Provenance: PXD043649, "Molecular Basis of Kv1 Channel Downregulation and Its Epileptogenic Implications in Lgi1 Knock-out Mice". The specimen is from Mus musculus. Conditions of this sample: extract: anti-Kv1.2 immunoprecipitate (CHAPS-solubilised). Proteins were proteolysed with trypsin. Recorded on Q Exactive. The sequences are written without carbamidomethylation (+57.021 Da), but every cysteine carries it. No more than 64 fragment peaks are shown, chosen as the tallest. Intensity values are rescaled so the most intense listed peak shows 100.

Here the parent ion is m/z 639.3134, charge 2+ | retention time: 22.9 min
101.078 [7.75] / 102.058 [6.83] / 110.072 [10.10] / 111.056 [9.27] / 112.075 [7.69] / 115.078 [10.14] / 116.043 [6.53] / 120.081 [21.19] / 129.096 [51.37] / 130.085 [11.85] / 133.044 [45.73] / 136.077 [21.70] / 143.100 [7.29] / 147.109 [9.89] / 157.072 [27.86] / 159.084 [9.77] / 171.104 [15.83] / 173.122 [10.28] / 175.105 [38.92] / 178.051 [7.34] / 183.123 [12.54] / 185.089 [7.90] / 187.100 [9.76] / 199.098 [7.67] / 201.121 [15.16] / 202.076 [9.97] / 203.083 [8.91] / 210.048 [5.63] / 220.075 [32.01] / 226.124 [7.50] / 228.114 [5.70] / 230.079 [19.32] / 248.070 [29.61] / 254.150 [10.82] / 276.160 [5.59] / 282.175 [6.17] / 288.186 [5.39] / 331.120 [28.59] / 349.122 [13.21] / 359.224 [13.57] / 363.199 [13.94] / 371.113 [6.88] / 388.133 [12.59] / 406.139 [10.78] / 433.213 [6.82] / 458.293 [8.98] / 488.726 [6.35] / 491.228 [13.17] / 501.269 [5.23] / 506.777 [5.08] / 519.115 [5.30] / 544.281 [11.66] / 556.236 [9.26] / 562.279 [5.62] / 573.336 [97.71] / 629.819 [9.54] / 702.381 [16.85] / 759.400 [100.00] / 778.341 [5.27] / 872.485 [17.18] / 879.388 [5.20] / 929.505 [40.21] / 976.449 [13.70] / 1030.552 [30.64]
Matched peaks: 363.199 y3, 573.336 y5, 702.381 y6, 759.400 y7, 872.485 y8, 929.505 y9, 1030.552 y10, 248.070 b2, 406.139 b4, 506.777 y10-H2O^2, 388.133 b4-H2O, 133.044 a1, 220.075 a2
Proposed sequence: CSTGLGEPISTR - 0.99
Share of listed intensity explained: 43%; Cleavages seen: 7 of 11; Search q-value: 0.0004; From protein: Serine/threonine-protein kinase WNK2 (Wnk2, Q3UH66); Position in protein: 1411-1422; Observed mass: 1276.612 Da; Order not fixed by the main ion series: C1-S2, P8-I9, S10-R12